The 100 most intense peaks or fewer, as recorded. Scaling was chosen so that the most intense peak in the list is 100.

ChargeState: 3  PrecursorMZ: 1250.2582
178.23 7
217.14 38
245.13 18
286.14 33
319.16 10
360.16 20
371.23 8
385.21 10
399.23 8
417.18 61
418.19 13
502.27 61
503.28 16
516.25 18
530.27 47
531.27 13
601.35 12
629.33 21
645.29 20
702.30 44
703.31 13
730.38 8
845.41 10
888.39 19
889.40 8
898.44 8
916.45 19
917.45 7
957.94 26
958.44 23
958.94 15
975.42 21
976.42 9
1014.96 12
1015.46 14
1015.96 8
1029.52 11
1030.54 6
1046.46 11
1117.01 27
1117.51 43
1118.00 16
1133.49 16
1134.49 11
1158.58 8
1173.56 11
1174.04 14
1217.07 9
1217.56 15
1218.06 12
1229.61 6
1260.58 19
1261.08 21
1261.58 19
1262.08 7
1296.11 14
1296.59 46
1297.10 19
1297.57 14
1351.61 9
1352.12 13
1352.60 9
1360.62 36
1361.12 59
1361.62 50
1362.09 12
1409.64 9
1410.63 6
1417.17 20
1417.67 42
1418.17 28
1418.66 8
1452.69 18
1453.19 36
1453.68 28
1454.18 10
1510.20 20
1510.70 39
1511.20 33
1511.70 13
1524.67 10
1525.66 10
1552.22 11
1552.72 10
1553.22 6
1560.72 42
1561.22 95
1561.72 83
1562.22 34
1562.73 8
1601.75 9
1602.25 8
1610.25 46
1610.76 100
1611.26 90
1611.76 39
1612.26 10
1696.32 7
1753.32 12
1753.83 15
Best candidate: MLDGIVTDAIEASSIGFNPGHVDIYSASWGPNDDGK
Est. probability: 99%
Calculated mass: 3747.7363 Da | Matched intensity: 90% | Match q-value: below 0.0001 | Species: Mus musculus | Observed mass: 3747.753 Da
Peak annotations: y31^2 iso1 at 1610.76; y30^2 iso1 at 1561.22; y31^2 iso2 at 1611.26; y30^2 iso2 at 1561.72; b4 at 417.18; a5 at 502.27; y26^2 iso1 at 1361.12; y26^2 iso2 at 1361.62; b5 at 530.27; y31^2 at 1610.25; y7 at 702.30; y21^2 iso1 at 1117.51; y30^2 at 1560.72; y27^2 iso1 at 1417.67; y31^2 iso3 at 1611.76; y29^2 iso1 at 1510.70; a2 at 217.14; y28^2 iso1 at 1453.19; y26^2 at 1360.62; y30^2 iso3 at 1562.22; LDG internal at 286.14; y29^2 iso2 at 1511.20; y27^2 iso2 at 1418.17; y28^2 iso2 at 1453.68; y21^2 at 1117.01; y18^2 at 957.94; y18^2 iso1 at 958.44; y24^2 iso1 at 1261.08; y9 at 975.42; b6 at 629.33; y6 at 645.29; y27^2 at 1417.17; b3 at 360.16; y29^2 at 1510.20; b9 at 916.45; y24^2 iso2 at 1261.58; y24^2 at 1260.58; y8 at 888.39; y28^2 at 1452.69; b2 at 245.13; y21^2 iso2 at 1118.00; a5 iso1 at 503.28; y11 at 1133.49; y23^2 iso1 at 1217.56; y18^2 iso2 at 958.94; y25^2 at 1296.11; y19^2 iso1 at 1015.46; y7 iso1 at 703.31; b4 iso1 at 418.19; y26-18^2 iso1 at 1352.12; b5 iso1 at 531.27; y29^2 iso3 at 1511.70; y23^2 iso2 at 1218.06; y19^2 at 1014.96; y30-17^2 at 1552.22; b10 at 1029.52; y11 iso1 at 1134.49; y10 at 1046.46; y22^2 at 1173.56; y28^2 iso3 at 1454.18; DGIV internal at 385.21; y14 at 1524.67; y3 at 319.16; y14 iso1 at 1525.66; y30-17^2 iso1 at 1552.72; b8 at 845.41; y13 at 1409.64; y23^2 at 1217.07; y26-18^2 at 1351.61; y9 iso1 at 976.42; y31-17^2 at 1601.75; y31-17^2 iso1 at 1602.25; y27^2 iso3 at 1418.66; b11 at 1158.58; GIVT internal at 371.23; y19^2 iso2 at 1015.96; b7 at 730.38; b9-18 at 898.44; LDGI internal at 399.23; y24^2 iso3 at 1262.08; b9 iso1 at 917.45; y30-17^2 iso2 at 1553.22; b12 at 1229.61

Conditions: The sample was prepared from Mus musculus. Recorded for this sample: strain: MIN6; material: small extracellular vesicles from beta cells. Digested with trypsin. The instrument in this experiment was Orbitrap Fusion Lumos; ions were fragmented by HCD.